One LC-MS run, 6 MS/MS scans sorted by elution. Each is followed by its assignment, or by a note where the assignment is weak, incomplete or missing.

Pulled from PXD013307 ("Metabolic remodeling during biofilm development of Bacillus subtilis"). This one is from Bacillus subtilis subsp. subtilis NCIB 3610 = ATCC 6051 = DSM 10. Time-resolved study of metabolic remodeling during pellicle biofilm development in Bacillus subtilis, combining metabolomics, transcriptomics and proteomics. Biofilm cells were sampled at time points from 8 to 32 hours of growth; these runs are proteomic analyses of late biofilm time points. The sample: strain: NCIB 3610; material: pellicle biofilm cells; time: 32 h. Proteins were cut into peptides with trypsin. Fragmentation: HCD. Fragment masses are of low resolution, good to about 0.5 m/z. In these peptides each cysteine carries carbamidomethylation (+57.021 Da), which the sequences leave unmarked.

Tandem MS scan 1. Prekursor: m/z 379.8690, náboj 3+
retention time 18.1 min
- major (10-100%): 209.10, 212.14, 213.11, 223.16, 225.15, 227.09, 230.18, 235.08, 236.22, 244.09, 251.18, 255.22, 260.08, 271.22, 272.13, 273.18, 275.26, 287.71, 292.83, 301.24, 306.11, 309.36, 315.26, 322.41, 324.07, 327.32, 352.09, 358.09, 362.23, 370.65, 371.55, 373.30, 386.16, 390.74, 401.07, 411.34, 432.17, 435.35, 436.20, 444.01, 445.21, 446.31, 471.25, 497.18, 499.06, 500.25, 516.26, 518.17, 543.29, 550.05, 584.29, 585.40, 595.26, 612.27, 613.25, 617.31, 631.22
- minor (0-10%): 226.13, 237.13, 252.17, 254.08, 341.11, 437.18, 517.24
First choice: NDQYTAGIKK
Probability correct: 99%
Could also be: none found
Organism: Bacillus subtilis
Matched peaks: y2 275.26 | y6^2 309.36 | b3 358.09 | y7^2 390.74 | b8^2 432.17 | y5 516.26 | y6 617.31

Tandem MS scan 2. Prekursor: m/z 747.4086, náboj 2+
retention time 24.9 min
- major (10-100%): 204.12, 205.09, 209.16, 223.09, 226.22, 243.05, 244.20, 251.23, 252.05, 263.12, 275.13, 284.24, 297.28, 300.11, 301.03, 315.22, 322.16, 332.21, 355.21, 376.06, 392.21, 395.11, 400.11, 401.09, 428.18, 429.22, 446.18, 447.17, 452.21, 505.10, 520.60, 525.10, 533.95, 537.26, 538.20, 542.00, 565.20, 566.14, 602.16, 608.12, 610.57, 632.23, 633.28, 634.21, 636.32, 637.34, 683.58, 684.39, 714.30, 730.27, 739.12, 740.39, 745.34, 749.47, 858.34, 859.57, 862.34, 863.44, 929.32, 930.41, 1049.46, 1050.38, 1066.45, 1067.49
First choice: KGEIHALLGENGAGK
Probability correct: 99%
Could also be: none found
Organism: Bacillus subtilis
Matched peaks: y2 204.12 | y3 275.13 | b3 315.22 | y4 332.21 | b4 428.18 | y5 446.18 | y5+i 447.17 | y11^2 533.95 | a5 537.26 | b5 565.20 | y7 632.23 | y7+i 633.28 | b6 636.32 | y14^2 683.58 | y8 745.34 | b7 749.47 | y9 858.34 | y11 1066.45

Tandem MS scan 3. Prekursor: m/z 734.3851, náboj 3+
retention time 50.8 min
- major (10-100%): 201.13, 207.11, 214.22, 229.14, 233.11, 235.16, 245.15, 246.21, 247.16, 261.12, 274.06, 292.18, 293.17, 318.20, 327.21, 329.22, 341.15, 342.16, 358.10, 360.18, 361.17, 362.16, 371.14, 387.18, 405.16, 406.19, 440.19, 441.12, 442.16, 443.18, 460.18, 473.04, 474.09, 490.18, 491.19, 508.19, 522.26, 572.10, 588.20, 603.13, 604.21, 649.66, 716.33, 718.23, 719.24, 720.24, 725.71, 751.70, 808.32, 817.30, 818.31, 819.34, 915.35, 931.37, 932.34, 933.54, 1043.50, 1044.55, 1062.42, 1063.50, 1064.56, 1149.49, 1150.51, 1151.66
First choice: M(+15.99)INVLIVEDDPMVGELNKR
Probability correct: 90%
Could also be: none found
Organism: Bacillus subtilis
Matched peaks: a2 233.11 | b2 261.12 | b3-NH3 358.10 | y10^3 387.18 | b4 or y8^2 474.09 | y9^2 or b9^2 522.26 | y6 716.33 | y13^2 751.70 | y14^2 808.32 | b9 or y9 1043.50

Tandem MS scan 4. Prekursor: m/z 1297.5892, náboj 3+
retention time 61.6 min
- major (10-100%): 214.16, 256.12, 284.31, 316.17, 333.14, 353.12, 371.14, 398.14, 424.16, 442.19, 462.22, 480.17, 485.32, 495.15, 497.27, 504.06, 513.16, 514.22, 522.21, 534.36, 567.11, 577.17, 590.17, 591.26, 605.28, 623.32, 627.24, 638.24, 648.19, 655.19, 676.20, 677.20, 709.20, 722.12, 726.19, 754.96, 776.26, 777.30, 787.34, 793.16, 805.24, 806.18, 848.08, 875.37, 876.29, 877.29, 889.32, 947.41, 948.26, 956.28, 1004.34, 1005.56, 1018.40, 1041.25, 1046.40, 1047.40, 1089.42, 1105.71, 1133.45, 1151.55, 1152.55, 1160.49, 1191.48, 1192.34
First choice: VNPGESAAYEAAVSYGDEAVTDADEVEFEVWKEGEK
Probability correct: 99%
Could also be: none found
Organism: Bacillus subtilis
Matched peaks: b2 214.16 | y3-NH3 316.17 | y3 333.14 | y4 462.22 | b5-NH3 480.17 | b5 497.27 | y5 590.17 | y5+i 591.26 | b7-NH3 638.24 | b7 655.19 | b8-NH3 709.20 | b8 726.19 | y12^2 754.96 | y6 776.26 | y6+i 777.30 | y14^2 848.08 | y7 875.37 | b9 889.32 | y8 1004.34 | y17^2 1005.56 | b10 1018.40 | y18^2 or b21^2 1041.25 | b11 1089.42 | y19^2 1105.71 | y9-H2O 1133.45 | y9 1151.55 | y9+i 1152.55 | b12 1160.49 | y21^2 1191.48 | b24^2 1192.34

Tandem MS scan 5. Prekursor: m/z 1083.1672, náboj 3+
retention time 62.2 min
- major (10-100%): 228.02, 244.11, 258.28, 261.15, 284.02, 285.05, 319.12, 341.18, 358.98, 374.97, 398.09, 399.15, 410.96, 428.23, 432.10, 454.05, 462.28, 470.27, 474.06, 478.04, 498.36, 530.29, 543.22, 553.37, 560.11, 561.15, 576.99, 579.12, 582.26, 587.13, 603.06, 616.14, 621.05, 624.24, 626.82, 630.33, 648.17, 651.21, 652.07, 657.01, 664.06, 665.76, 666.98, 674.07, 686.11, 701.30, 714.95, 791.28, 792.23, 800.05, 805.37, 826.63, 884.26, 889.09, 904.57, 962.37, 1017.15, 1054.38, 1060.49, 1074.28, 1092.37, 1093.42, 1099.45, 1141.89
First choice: VQM(+15.99)DNLTM(+15.99)PQCPLYEEVLDTQMFGLSR
Probability correct: 80%
Could also be: VQMDNLTM(+15.99)PQCPLYEEVLDTQM(+15.99)FGLSR (10%)
Organism: Bacillus subtilis
Matched peaks for the leading candidate: b2 228.02 | y4 432.10 | y9 1054.38

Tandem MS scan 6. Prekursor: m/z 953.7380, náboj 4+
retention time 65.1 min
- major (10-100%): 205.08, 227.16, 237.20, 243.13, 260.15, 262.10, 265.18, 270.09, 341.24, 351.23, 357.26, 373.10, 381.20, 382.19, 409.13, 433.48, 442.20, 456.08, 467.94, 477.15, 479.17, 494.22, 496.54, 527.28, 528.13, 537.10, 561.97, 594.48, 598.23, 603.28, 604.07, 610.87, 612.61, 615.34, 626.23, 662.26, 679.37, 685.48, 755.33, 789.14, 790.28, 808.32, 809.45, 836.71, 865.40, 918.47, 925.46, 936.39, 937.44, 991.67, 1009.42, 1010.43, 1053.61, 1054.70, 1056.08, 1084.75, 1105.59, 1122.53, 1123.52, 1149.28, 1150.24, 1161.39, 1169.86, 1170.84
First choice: HVELSLEGSGLTYEPGDSLGVYPENDPELVELLLK
Probability correct: 99%
Could also be: none found
Organism: Bacillus subtilis
Matched peaks: b2 237.20 | y2-NH3 243.13 | y2 260.15 | y3 373.10 | b8^2 433.48 | b4 479.17 | y9^2 527.28 | b11^2 561.97 | y5-NH3 598.23 | b12^2 612.61 | y5 615.34 | b6 679.37 | b7 808.32 | b7+i 809.45 | y14^2 836.71 | b8 865.40 | b18^2 936.39 | b10 1009.42 | b10+i 1010.43 | y9 1053.61 | b11 1122.53 | y21^2 1149.28